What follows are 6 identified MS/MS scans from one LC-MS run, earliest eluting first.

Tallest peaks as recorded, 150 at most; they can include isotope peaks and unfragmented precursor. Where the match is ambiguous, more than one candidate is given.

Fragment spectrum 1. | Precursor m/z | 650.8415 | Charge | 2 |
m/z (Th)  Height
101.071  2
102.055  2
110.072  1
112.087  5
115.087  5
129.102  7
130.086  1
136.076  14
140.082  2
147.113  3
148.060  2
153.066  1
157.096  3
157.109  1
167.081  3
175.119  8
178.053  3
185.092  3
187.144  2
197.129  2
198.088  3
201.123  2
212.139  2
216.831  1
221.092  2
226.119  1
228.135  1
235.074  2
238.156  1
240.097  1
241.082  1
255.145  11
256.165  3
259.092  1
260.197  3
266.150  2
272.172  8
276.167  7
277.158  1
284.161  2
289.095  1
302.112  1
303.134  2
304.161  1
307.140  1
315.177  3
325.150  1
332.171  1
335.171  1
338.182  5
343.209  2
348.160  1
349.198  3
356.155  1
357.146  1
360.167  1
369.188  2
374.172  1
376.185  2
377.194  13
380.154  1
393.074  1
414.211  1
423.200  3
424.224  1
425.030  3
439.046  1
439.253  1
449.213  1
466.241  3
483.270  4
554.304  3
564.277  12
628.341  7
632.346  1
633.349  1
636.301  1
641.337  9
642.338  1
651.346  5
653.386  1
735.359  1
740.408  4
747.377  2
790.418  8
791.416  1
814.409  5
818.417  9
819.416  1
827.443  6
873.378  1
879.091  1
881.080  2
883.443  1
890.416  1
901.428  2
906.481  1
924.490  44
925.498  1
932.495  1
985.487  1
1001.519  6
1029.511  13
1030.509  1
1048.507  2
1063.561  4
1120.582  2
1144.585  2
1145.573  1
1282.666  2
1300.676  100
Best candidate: YGRPSVSAPNPR
How sure: very high
Formula: C56H89N19O17
Theoretical neutral mass: 1299.6684 Da
Observed mass: 1299.668 Da
Peptide ends: one end was not made by the enzyme
What each peak is: 175.119 -> y(1) +R, 272.172 -> y(2) +P, 483.270 -> y(4) +PN, 554.304 -> y(5) +A, 641.337 -> y(6) +S, 740.408 -> y(7) +V, 827.443 -> y(8) +S, 924.490 -> y(9) +P, 221.092 -> b(2) +YG, 377.194 -> b(3) +R, 747.377 -> b(7), 818.417 -> b(8) +A, 1029.511 -> b(10) +PN, 157.109 -> y(1)-18, 255.145 -> y(2)-17, 369.188 -> y(3)-17, 466.241 -> y(4)-17, 906.481 -> y(9)-18, 1063.561 -> y(10)-17, 1120.582 -> y(11)-17, 360.167 -> b(3)-17, 349.198 -> a(3), 790.418 -> a(8), 1001.519 -> a(10), 1300.676 -> p, 157.096 -> PS-28 internal, 167.081 -> PS-18 internal, 185.092 -> PS internal, 266.150 -> PSV-18 internal, 284.161 -> PSV internal, 112.087 -> imm(R-17), 136.076 -> imm(Y), 642.338 -> y(6) isotope, 791.416 -> a(8) isotope, 819.416 -> b(8) isotope, 925.498 -> y(9) isotope, 1030.509 -> b(10) isotope

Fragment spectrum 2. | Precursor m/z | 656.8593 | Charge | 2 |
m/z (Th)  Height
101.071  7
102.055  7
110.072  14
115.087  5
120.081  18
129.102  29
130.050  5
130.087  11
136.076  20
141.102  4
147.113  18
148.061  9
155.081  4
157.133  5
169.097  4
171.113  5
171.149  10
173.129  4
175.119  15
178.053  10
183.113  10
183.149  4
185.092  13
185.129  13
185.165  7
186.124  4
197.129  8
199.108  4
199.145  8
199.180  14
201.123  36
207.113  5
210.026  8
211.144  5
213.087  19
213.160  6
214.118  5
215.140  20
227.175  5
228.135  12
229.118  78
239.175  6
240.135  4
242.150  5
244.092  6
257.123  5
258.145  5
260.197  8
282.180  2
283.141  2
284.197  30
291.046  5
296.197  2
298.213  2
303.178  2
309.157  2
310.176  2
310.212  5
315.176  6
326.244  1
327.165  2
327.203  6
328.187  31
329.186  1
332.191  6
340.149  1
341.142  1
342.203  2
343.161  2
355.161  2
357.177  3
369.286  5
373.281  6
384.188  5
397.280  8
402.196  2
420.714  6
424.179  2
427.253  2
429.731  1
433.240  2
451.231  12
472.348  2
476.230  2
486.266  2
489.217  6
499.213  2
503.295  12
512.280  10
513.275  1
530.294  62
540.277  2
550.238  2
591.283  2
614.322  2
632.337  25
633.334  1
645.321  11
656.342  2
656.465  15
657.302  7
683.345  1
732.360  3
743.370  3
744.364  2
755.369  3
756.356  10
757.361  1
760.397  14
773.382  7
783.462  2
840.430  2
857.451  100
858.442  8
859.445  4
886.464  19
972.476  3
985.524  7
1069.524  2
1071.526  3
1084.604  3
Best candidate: VEVVIQDPTGQK
How sure: very high
Formula: C57H97N15O20
Theoretical neutral mass: 1311.7034 Da
Observed mass: 1311.704 Da
Peptide ends: one end was not made by the enzyme
What each peak is: 147.113 -> y(1) +K, 332.191 -> y(3) +GQ, 433.240 -> y(4) +T, 530.294 -> y(5) +P, 645.321 -> y(6) +D, 773.382 -> y(7) +Q, 886.464 -> y(8) +I, 985.524 -> y(9) +V, 1084.604 -> y(10) +V, 229.118 -> b(2) +VE, 328.187 -> b(3) +V, 427.253 -> b(4) +V, 129.102 -> y(1)-18, 130.087 -> y(1)-17, 258.145 -> y(2)-17, 512.280 -> y(5)-18, 755.369 -> y(7)-18, 756.356 -> y(7)-17, 310.176 -> b(3)-18, 201.123 -> a(2), 357.177 -> IQD internal, 384.188 -> PTGQ internal, 101.071 -> imm(Q), 102.055 -> imm(E), 757.361 -> y(7)-17 isotope

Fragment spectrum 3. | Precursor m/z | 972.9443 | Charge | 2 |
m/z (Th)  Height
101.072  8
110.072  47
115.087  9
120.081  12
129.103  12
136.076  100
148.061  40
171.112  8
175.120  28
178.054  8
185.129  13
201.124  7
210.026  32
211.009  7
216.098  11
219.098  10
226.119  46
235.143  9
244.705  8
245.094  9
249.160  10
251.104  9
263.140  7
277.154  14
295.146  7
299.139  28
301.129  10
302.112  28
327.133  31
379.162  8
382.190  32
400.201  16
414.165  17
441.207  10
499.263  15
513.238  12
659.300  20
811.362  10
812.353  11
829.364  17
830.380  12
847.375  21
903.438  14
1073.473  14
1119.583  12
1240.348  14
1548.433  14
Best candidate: HYVVC(+57.02)STPQSQYYLAE
How sure: high
Formula: C87H125N21O28S
Theoretical neutral mass: 1943.8724 Da
Observed mass: 1943.874 Da
Peptide ends: one end was not made by the enzyme
What each peak is: 148.061 -> y(1) +E, 219.098 -> y(2) +A, 301.129 -> b(2) +HY, 400.201 -> b(3) +V, 499.263 -> b(4) +V, 659.300 -> b(5) +C(+57.02), 847.375 -> b(7) +ST, 382.190 -> b(3)-18, 829.364 -> b(7)-18, 379.162 -> SQY internal, 441.207 -> PQSQ internal, 101.072 -> imm(Q), 110.072 -> imm(H), 136.076 -> imm(Y)

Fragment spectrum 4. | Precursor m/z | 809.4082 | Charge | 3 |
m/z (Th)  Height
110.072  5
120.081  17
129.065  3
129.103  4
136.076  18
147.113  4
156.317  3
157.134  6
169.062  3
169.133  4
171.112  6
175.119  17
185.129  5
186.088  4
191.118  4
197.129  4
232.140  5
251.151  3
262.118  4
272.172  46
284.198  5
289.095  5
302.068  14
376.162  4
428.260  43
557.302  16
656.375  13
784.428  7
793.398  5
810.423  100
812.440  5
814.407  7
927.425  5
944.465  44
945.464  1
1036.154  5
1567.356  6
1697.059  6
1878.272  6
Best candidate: GQGTAITHALTSASSVC(+57.02)QVEPVGR
How sure: high
Formula: C100H168N32O36S
Theoretical neutral mass: 2425.2020 Da
Observed mass: 2425.203 Da
Peptide ends: one end was not made by the enzyme
What each peak is: 175.119 -> y(1) +R, 232.140 -> y(2) +G, 428.260 -> y(4) +PV, 557.302 -> y(5) +E, 656.375 -> y(6) +V, 784.428 -> y(7) +Q, 944.465 -> y(8) +C(+57.02), 186.088 -> b(2) +GQ, 927.425 -> y(8)-17, 169.062 -> b(2)-17, 157.134 -> AI-28 internal, 169.133 -> PV-28 internal, 185.129 -> AI internal, 197.129 -> PV internal, 289.095 -> C(+57.02)Q internal, 110.072 -> imm(H), 945.464 -> y(8) isotope

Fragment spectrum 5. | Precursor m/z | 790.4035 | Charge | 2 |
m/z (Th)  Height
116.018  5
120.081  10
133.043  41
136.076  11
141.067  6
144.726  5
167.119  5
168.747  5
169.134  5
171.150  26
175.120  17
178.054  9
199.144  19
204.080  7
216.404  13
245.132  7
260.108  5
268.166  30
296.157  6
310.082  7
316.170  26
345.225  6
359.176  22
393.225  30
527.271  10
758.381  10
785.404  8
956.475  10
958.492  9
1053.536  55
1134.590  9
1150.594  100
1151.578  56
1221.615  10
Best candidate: VVC(+57.02)APPTAYIDFAR
How sure: very high
Formula: C72H110N18O20S
Theoretical neutral mass: 1578.7864 Da
Observed mass: 1578.792 Da
Peptide ends: one end was not made by the enzyme
What each peak is: 175.120 -> y(1) +R, 393.225 -> y(3) +FA, 956.475 -> y(8), 1053.536 -> y(9) +P, 1150.594 -> y(10) +P, 1221.615 -> y(11) +A, 199.144 -> b(2) +VV, 359.176 -> b(3) +C(+57.02), 527.271 -> b(5) +AP, 171.150 -> a(2), 260.108 -> VC(+57.02) internal, 120.081 -> imm(F), 133.043 -> imm(C(cam)), 136.076 -> imm(Y)

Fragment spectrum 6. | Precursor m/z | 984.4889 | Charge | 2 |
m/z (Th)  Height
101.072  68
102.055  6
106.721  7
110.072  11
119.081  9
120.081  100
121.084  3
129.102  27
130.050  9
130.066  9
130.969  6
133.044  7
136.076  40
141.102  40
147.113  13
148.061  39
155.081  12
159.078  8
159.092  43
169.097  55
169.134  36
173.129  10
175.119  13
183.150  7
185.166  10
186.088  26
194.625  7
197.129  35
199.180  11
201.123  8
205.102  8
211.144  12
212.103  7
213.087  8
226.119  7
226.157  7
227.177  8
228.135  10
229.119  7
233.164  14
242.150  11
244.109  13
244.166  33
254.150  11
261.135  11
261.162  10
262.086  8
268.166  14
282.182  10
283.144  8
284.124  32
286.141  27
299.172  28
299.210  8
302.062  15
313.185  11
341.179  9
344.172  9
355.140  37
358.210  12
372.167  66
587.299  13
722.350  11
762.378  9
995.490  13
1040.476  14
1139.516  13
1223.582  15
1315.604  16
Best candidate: WGQIFILDC(+57.02)LSNYNPK
How sure: high
Formula: C91H134N22O25S
Theoretical neutral mass: 1966.9611 Da
Observed mass: 1966.963 Da
Peptide ends: one end was not made by the enzyme
What each peak is: 147.113 -> y(1) +K, 244.166 -> y(2) +P, 358.210 -> y(3) +N, 722.350 -> y(6) +SNY, 1223.582 -> y(10), 244.109 -> b(2) +WG, 372.167 -> b(3) +Q, 129.102 -> y(1)-18, 226.157 -> y(2)-18, 341.179 -> y(3)-17, 355.140 -> b(3)-17, 344.172 -> a(3), 299.172 -> GQI internal, 101.072 -> imm(Q), 120.081 -> imm(F), 133.044 -> imm(C(cam)), 136.076 -> imm(Y), 159.092 -> imm(W), 121.084 -> imm(F) isotope

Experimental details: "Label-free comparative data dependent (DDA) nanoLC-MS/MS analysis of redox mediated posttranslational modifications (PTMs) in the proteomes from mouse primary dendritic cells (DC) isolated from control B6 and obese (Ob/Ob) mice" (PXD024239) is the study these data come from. Species sampled: Mus musculus. Protease used: trypsin. The data come from Q Exactive HF.